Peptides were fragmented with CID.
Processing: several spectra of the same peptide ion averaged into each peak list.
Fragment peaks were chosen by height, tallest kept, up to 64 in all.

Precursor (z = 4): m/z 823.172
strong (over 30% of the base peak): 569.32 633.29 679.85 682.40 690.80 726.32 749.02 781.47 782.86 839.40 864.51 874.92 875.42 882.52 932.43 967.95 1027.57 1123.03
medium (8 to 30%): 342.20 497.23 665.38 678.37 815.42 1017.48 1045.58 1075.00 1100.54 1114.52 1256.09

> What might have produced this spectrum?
{"VLEINLVTYPNVADAILAN[Deamidated]GMFSHYDRPR": "very high"}

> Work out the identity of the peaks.
342.20: b3+, 497.23: PNVAD internal, 569.32: b5+, 633.29: y10++, 665.38: b6-NH3+, 682.40: b6+, 690.80: y11++, 726.32: y12++, 749.02: y20+++, 781.47: b7+, 782.86: y13++, 839.40: y14++, 864.51: b8-H2O+, 874.92: y15++, 875.42: y15++ M+1, 882.52: b8+, 932.43: y16++, 967.95: y17++, 1017.48: y18++, 1027.57: b9-H2O+, 1045.58: b9+, 1114.52: y20-NH3++, 1123.03: y20++

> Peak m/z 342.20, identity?
Assignment for m/z 342.20: b3+, i.e. the first 3 residues (VLE), charge 1+.